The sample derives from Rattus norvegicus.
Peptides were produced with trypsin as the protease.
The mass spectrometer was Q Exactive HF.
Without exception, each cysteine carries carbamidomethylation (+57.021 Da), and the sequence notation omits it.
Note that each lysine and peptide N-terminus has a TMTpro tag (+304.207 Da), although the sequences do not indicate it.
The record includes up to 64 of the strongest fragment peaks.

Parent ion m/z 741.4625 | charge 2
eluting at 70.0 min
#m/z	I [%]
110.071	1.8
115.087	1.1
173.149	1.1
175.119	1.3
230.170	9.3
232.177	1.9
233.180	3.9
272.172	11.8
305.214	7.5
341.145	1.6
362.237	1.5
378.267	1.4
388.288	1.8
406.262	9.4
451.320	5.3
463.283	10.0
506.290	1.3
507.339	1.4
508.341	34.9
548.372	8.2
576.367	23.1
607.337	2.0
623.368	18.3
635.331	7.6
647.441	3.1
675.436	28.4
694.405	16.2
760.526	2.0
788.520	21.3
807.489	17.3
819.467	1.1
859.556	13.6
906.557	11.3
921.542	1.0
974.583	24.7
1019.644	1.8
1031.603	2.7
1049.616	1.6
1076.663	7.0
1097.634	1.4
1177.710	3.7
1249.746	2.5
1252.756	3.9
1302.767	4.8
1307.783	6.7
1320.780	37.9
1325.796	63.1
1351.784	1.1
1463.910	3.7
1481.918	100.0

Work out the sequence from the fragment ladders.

With a charge of 2+, the precursor at m/z 741.4625 amounts to 1480.910 Da as a neutral molecule.

y ions in order from the C-terminus, measured from water plus a proton (19.018):
y1 451.320: +432.302 = K(+304.21)
y2 508.341: +57.021 = G
y3 623.368: +115.027 = perhaps D
y4 694.405: +71.037 = A
y5 807.489: +113.084 = L/I
y6 906.557: +99.068 = V
y7 1019.644: +113.087 = L/I
y8 1076.663: +57.019 = G
What is left from the last y ion to MH+: 405.25 = T with the terminal +304.21

From the N-terminus, the b series, with one proton (1.007) as its origin:
b1 406.262: +405.255 = T with the terminal +304.21
b2 463.283: +57.021 = G
b3 576.367: +113.084 = L/I
b4 675.436: +99.069 = V
b5 788.520: +113.084 = L/I
b6 859.556: +71.036 = A
b7 974.583: +115.027 = perhaps D
b8 1031.603: +57.020 = G
End of the b ladder to MH+ - H2O: 432.30 = K(+304.21)

So far the sequence reads TGLVLA<gap 115.027>GK, with masses in place of the unread parts. L stands for leucine or isoleucine, which have the same mass.

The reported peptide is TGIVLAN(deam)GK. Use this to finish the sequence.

N(deam) accounts for the 115.027 gap (calc. 115.027).
The whole peptide comes to 1480.911 Da, against 1480.910 measured.

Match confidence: firm
Peak identities: 305.214 cleaved tag, 378.267 a1, 406.262 b1, 451.320 y1, 463.283 b2, 508.341 y2, 548.372 a3, 576.367 b3, 623.368 y3, 647.441 a4, 675.436 b4, 694.405 y4, 760.526 a5, 788.520 b5, 807.489 y5, 859.556 b6, 906.557 y6, 974.583 b7, 1019.644 y7, 1031.603 b8, 1076.663 y8, 1481.918 p